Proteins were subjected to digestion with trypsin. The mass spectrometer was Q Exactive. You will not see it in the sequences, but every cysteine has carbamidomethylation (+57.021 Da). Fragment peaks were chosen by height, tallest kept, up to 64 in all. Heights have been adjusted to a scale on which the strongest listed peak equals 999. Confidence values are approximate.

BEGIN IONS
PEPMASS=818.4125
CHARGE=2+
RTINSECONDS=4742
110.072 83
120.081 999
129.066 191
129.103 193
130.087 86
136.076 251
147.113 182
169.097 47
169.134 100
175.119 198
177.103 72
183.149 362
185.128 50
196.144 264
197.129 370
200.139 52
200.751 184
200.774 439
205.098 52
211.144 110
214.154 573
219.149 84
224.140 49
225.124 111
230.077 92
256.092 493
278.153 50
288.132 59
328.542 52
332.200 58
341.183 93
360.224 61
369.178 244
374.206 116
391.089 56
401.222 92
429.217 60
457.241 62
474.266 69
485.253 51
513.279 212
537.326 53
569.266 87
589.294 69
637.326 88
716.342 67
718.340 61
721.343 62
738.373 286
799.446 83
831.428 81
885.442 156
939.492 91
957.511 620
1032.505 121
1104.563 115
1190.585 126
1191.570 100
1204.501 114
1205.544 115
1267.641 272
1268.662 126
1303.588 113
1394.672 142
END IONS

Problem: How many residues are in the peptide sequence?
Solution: Its length is 14 residues.

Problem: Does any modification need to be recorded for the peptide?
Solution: None.

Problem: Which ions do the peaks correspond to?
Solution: {"147.11": "y1", "360.22": "y3", "474.27": "y4", "637.33": "y5", "738.37": "y6", "885.44": "y7", "1032.51": "y8", "1190.59": "y10", "1394.67": "y12", "129.10": "y1-H2O", "130.09": "y1-NH3", "457.24": "y4-NH3", "721.34": "y6-NH3", "224.14": "b2-H2O", "225.12": "b2-NH3", "429.22": "b4-NH3", "485.25": "b5-H2O", "214.15": "a2", "120.08": "imm(F)", "136.08": "imm(Y)"}

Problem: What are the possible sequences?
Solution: QIGFGTFFTYNNVK
ID confidence: very strong, 99%
Not ruled out: none found

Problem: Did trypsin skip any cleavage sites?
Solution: No, none.

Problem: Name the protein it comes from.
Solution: Apolipophorins (LOC408961, A0A7M7SQ18), residues 2293 to 2306.